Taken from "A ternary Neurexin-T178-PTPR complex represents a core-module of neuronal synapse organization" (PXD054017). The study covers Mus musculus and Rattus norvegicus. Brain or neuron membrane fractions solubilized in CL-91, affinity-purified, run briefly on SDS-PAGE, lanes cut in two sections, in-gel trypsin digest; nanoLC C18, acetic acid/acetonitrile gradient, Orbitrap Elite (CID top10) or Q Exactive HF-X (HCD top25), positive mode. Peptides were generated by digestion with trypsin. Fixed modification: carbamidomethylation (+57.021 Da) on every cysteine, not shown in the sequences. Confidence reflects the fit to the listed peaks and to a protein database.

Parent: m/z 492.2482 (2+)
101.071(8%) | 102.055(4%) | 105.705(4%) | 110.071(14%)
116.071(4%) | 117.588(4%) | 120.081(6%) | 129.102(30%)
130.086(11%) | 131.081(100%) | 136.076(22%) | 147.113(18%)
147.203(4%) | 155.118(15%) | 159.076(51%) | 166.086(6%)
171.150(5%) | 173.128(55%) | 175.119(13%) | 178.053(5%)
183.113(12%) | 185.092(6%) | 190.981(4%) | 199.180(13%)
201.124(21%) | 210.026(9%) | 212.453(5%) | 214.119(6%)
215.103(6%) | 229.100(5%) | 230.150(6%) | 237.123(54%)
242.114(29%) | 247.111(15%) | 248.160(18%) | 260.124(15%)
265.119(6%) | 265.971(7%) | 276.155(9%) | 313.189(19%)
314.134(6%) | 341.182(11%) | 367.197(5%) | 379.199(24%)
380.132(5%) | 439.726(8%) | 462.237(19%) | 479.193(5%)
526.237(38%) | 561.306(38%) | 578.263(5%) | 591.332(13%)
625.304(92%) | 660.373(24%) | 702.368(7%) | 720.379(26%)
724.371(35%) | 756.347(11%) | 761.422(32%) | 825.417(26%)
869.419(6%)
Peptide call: SATVVM[Oxidation]MTK (prob. 0.90); alternatively SATVVMM[Oxidation]TK (prob. 0.10)
Mods: oxidation on M6 | Monoisotopic mass: 982.4827 Da | Explained intensity: 68% | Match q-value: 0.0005 | Neutral mass: 982.482 Da
Fragment annotation (best match): 129.10 [y1-H2O], 130.09 [y1-NH3], 131.08 [a2], 147.11 [y1], 159.08 [b2], 173.13 [internal TV-CO], 183.11 [internal TV-H2O], 201.12 [internal TV], 230.15 [y2-H2O], 242.11 [b3-H2O], 247.11 [internal VM[Oxidation]], 248.16 [y2], 260.12 [b3], 341.18 [b4-H2O], 379.20 [y3], 380.13 [internal M[Oxidation]MT], 439.73 [y8-H2O 2+], 462.24 [y4-CH4SO], 526.24 [y4], 561.31 [y5-CH4SO], 625.30 [y5], 660.37 [y6-CH4SO], 724.37 [y6], 761.42 [y7-CH4SO], 825.42 [y7]